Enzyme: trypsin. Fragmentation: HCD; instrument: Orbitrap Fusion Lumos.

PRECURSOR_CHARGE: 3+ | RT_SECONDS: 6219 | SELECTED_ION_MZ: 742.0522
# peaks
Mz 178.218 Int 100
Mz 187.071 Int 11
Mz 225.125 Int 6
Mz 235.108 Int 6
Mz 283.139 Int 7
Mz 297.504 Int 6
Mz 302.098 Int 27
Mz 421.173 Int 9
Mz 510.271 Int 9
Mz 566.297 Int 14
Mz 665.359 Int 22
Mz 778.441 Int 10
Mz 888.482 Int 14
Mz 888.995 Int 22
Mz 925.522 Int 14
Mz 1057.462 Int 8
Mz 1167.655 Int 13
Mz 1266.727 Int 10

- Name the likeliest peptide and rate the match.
  GEDFPANNIVK[GG]FLVGFTNK
Match confidence: high

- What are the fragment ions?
  187.071 is b2, 283.139 is internal-PAN, 302.098 is b3, 566.297 is y5, 665.359 is y6, 778.441 is y7, 888.482 is y15++, 925.522 is y8, 1167.655 is y9, 1266.727 is y10